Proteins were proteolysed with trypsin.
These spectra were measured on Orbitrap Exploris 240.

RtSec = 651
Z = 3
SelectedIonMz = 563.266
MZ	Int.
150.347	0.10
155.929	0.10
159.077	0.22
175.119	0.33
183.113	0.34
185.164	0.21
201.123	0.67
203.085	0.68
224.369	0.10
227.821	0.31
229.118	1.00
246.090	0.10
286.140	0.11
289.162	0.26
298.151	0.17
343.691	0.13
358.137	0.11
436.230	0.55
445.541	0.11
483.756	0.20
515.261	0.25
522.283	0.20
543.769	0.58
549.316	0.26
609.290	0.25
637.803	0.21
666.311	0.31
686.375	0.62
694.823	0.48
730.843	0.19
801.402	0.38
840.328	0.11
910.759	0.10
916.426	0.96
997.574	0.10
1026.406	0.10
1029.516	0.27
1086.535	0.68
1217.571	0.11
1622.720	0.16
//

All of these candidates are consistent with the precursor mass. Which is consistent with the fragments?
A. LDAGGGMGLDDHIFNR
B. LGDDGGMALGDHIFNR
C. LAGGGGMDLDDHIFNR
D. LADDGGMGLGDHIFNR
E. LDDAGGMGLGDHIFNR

The peptide is LDAGGGMGLDDHIFNR (A).

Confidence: confident
Explained peaks: 175.119 -> y1+; 289.162 -> y2+; 436.230 -> y3+; 549.316 -> y4+; 686.375 -> y5+; 343.691 -> y5++; 801.402 -> y6+; 916.426 -> y7+; 1029.516 -> y8+; 515.261 -> y8++; 1086.535 -> y9+; 543.769 -> y9++; 1217.571 -> y10+; 609.290 -> y10++; 637.803 -> y11++; 666.311 -> y12++; 694.823 -> y13++; 229.118 -> b2+; 201.123 -> a2+; 246.090 -> int(GGM); 286.140 -> int(GLD)